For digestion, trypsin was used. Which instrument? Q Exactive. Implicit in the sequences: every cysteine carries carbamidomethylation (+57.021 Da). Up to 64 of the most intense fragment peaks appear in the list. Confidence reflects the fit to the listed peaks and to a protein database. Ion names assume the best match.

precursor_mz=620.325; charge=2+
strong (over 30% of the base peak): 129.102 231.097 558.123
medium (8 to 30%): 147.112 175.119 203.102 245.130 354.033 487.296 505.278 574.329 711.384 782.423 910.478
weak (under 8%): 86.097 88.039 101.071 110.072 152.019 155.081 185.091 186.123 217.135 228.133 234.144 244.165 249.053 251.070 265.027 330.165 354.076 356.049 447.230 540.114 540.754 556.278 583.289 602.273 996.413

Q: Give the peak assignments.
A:
129.10 → y1-H2O
231.10 → b2
782.42 → y7
147.11 → y1
711.38 → y6
574.33 → y5
505.28 → y9^2+
487.30 → y4
910.48 → y8
203.10 → a2
110.07 → H immonium
330.17 → b3
101.07 → Q immonium
447.23 → y8-NH3^2+

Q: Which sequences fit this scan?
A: TEVQAHSPSRK (secure, 99%)

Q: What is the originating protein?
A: Microtubule-associated protein (MAP2, F6Y384, Macaca mulatta), residues 1474 to 1484; the same sequence is also encoded elsewhere (other genes: 1).

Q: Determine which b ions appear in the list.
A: b2 and b3.